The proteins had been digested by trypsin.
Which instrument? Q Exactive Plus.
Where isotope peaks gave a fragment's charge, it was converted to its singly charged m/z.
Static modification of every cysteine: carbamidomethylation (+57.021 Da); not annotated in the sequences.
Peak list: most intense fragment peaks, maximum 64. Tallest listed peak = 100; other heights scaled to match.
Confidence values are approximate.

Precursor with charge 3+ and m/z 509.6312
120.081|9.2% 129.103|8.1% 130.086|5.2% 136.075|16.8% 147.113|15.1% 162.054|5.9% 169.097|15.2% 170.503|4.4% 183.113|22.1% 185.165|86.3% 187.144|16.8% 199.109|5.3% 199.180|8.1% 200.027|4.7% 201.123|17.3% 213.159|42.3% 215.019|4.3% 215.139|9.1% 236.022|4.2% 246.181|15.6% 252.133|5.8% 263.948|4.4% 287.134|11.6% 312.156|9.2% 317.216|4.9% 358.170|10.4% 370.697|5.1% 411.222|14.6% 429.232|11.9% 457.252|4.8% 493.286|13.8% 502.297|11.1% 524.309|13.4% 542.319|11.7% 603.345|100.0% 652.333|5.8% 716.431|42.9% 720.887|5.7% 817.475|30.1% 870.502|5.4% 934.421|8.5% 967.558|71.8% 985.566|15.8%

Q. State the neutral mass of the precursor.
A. With 1.00728 as the proton mass, (m/z − 1.00728) × 3 = 1525.872 Da.

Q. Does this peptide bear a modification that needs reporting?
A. Nope.

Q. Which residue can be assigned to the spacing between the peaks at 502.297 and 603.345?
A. Here the gap is 101.048, a match for threonine (T) with its residue mass of 101.048.

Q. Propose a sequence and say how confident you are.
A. {"VILSEPATITNAAVK": "99%"}

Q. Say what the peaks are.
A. 147.113 is y1; 246.181 is y2; 317.216 is y3; 502.297 is y5; 603.345 is y6; 716.431 is y7; 817.475 is y8; 985.566 is y10; 493.286 is y10++; 213.159 is b2; 542.319 is b5; 129.103 is y1-H2O; 130.086 is y1-NH3; 870.502 is y9-H2O; 967.558 is y10-H2O; 524.309 is b5-H2O; 185.165 is a2; 169.097 is internal PA; 183.113 is internal LS-H2O; 187.144 is internal TI-CO; 201.123 is internal LS; 215.139 is internal TI; 287.134 is internal TNA; 358.170 is internal TNAA

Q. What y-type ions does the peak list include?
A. y1, y2, y3, y5, y6, y7, y8 and y10.

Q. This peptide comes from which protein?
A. T9SS type B sorting domain-containing protein (Fjoh_4934, A5FA40), residues 613 to 627.